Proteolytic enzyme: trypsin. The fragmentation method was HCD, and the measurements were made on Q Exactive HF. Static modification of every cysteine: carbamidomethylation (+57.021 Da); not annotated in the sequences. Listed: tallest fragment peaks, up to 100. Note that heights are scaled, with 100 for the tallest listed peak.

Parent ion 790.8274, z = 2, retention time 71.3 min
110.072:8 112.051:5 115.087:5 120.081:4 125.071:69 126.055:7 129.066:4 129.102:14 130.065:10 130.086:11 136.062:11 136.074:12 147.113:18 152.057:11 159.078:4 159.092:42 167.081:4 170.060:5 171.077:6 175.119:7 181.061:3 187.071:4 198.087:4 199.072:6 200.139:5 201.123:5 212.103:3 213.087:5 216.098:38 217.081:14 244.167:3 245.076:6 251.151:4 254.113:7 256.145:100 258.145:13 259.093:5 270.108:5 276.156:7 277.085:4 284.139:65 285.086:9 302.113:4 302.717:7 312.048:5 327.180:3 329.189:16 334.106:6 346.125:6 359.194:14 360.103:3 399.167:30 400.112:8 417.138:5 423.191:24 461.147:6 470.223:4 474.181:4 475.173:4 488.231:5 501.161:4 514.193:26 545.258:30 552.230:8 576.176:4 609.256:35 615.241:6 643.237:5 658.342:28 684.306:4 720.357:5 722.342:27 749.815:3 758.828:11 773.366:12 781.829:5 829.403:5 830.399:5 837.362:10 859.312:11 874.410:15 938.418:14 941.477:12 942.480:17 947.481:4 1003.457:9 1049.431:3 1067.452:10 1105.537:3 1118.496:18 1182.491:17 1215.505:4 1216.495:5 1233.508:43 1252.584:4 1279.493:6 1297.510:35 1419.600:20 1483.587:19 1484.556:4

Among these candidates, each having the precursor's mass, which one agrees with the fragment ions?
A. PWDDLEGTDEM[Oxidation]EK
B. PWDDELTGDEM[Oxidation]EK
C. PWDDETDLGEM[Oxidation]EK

Option C: PWDDETDLGEM[Oxidation]EK.

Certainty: confident, 99%
Matched peaks:
m/z 256.145: a2
m/z 284.139: b2
m/z 1233.508: y11-CH4SO
m/z 159.092: immonium W
m/z 1297.510: y11
m/z 609.256: y5
m/z 545.258: y5-CH4SO
m/z 399.167: b3
m/z 658.342: y6-CH4SO
m/z 722.342: y6
m/z 514.193: b4
m/z 423.191: y3
m/z 1419.600: y12-CH4SO
m/z 1483.587: y12
m/z 147.113: y1
m/z 1182.491: y10
m/z 874.410: y8-CH4SO
m/z 938.418: y8
m/z 217.081: int(TD)
m/z 359.194: y3-CH4SO
m/z 129.102: y1-H2O
m/z 258.145: y2-H2O
m/z 773.366: y7-CH4SO
m/z 130.086: y1-NH3
m/z 758.828: precursor-CH4SO++
m/z 859.312: b7
m/z 837.362: y7
m/z 1067.452: y9
m/z 1003.457: y9-CH4SO
m/z 552.230: y4
m/z 276.156: y2
m/z 199.072: int(TD-H2O)
m/z 346.125: int(DET)
m/z 615.241: a5
m/z 334.106: int(GEM[Oxidation])
m/z 1279.493: y11-H2O
m/z 245.076: int(DE)
m/z 643.237: b5
m/z 781.829: precursor-H2O++
m/z 417.138: int(WDD)
m/z 159.078: int(GE-CO)
m/z 277.085: int(EM[Oxidation])
m/z 187.071: int(GE)
m/z 302.113: int(WD)
m/z 360.103: int(DDE)